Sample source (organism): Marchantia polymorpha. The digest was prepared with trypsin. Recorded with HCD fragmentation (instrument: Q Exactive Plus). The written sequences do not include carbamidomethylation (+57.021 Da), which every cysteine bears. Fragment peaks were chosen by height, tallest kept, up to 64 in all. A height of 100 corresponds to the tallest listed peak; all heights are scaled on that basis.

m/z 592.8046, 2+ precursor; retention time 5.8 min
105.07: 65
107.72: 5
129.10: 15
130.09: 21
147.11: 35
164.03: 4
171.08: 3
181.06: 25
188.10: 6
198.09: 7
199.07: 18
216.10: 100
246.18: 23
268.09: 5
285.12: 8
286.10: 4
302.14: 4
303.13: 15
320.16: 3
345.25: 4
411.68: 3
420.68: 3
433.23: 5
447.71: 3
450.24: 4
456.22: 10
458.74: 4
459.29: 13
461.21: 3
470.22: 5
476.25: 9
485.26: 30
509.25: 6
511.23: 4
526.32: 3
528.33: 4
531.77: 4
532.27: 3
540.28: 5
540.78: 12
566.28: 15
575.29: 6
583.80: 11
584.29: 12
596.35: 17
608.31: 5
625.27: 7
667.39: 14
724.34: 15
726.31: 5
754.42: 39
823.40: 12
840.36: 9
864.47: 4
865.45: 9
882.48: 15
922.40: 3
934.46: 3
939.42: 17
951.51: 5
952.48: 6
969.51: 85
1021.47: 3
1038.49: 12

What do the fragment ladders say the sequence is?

Precursor: m/z 592.8046; charge: 2+; neutral mass: 1183.595 Da.

Reading from the C-terminal end, the y series starts at water plus a proton (19.018):
y1 147.11: +128.09 = K
y2 246.18: +99.07 = V
y3 345.25: +99.07 = V
y4 459.29: +114.04 = N
y5 596.35: +137.06 = H
y6 667.39: +71.04 = A
y7 754.42: +87.03 = S
y8 882.48: +128.06 = Q
y9 969.51: +87.03 = S
Subtract the last y ion from the whole peptide (MH+): 215.09 = a gap (could be N + T, or Q + S, in either order)

Here is the b series, read from the N-terminus and starting from a proton (1.007):
b2 216.10: +215.09 = a gap (could be N + T, or Q + S, in either order)
b3 303.13: +87.03 = S
b(n) 726.31: +423.18 = a gap, not read here
b(n) 840.36: +114.05 = N
b(n) 939.42: +99.06 = V
b(n) 1038.49: +99.07 = V
Final b -> MH+ less water: 128.10 = K

These steps get as far as [gap 215.09]SQSAHNVVK, leaving the gaps open.

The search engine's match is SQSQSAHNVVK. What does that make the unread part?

SQ accounts for the 215.09 gap (calc. 215.091).
Calculated mass 1183.595 Da; observed 1183.595 Da.

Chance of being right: 99%
Peak annotations: y1-H2O = 129.10 | y1-NH3 = 130.09 | y1 = 147.11 | a2 = 188.10 | b2-H2O = 198.09 | b2-NH3 = 199.07 | b2 = 216.10 | y2 = 246.18 | b3-H2O = 285.12 | b3-NH3 = 286.10 | b3 = 303.13 | y3 = 345.25 | b8-H2O(2+) = 411.68 | b8(2+) = 420.68 | y8-NH3(2+) = 433.23 | internal-HNVV = 450.24 | y4 = 459.29 | b9-H2O(2+) = 461.21 | b9(2+) = 470.22 | y9-H2O(2+) = 476.25 | y9(2+) = 485.26 | y10-H2O(2+) = 540.28 | y10-NH3(2+) = 540.78 | p-H2O(2+) = 583.80 | p-NH3(2+) = 584.29 | y5 = 596.35 | y6 = 667.39 | b7 = 726.31 | y7 = 754.42 | b8 = 840.36 | y8-H2O = 864.47 | y8-NH3 = 865.45 | y8 = 882.48 | b9-NH3 = 922.40 | b9 = 939.42 | y9-H2O = 951.51 | y9-NH3 = 952.48 | y9 = 969.51 | b10-NH3 = 1021.47 | b10 = 1038.49